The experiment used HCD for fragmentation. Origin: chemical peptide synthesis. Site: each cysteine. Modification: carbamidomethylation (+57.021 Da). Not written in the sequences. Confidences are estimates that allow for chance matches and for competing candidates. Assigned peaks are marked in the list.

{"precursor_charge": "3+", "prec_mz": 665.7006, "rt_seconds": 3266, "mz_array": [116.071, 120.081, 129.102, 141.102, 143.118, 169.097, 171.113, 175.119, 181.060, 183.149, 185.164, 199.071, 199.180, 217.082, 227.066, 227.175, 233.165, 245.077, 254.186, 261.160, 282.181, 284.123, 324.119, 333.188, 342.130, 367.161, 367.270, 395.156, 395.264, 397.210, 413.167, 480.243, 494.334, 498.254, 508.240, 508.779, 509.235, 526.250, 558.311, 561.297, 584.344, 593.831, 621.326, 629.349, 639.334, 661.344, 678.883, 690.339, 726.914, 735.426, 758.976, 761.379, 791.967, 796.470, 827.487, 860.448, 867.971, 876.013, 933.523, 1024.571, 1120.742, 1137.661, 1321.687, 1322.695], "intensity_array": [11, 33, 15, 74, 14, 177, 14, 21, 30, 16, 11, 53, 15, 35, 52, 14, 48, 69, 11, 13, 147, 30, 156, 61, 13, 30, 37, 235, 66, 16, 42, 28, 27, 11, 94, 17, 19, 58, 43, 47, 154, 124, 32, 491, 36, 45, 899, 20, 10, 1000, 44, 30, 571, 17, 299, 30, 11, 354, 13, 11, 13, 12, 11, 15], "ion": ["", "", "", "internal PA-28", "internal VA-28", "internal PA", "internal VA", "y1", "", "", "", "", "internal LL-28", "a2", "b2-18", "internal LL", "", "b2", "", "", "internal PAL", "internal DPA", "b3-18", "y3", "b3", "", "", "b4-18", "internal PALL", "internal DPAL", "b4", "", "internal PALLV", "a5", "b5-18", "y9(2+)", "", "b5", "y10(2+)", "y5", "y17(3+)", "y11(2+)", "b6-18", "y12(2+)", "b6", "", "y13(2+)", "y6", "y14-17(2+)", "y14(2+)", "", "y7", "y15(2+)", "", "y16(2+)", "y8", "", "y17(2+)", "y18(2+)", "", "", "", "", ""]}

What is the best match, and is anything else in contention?
1) EDPALLVAAVRVAEVETGR (confident, 99%)